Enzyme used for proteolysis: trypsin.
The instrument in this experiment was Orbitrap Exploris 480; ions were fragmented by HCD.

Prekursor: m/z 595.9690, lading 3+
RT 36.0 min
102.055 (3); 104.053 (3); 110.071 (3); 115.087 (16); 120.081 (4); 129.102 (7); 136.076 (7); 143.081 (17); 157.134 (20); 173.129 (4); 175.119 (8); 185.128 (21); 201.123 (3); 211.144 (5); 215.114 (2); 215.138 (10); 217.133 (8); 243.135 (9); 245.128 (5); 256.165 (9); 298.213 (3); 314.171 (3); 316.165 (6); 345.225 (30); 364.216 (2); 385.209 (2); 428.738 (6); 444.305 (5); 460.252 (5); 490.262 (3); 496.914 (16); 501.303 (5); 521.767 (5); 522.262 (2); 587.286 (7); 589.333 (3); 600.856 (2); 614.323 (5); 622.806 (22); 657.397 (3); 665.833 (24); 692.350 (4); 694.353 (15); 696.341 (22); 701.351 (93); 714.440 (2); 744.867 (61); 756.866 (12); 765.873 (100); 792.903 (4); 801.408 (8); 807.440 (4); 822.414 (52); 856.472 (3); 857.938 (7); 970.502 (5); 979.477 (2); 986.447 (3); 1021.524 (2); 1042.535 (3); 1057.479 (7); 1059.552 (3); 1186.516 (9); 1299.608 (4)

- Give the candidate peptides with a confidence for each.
  AALEACTRYLAYDLGR - confident

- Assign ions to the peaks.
  175.119 y1
345.225 y3
460.252 y4
694.353 y6
807.440 y7
970.502 y8
614.323 y10(2+)
665.833 y11(2+)
701.351 y12(2+)
765.873 y13(2+)
822.414 y14(2+)
857.938 y15(2+)
143.081 b2
256.165 b3
385.209 b4
215.114 y2-NH3
692.350 y12-H2O(2+)
756.866 y13-H2O(2+)
115.087 a2
157.134 internal-AL-CO
185.128 internal-AL
215.138 internal-LE-CO
243.135 internal-LE
314.171 internal-ALE
102.055 imm(E)
136.076 imm(Y)

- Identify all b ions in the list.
  b2, b3 and b4.

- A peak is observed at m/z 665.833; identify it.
  The m/z 665.833 peak is y11(2+), meaning the last 11 residues (CTRYLAYDLGR), charge 2+.

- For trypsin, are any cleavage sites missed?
  After R8; 1 in total.

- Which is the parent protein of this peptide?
  Enoyl-[acyl-carrier-protein] reductase [NADH] (Amuc_1642, B2UM18), residues 167 to 182.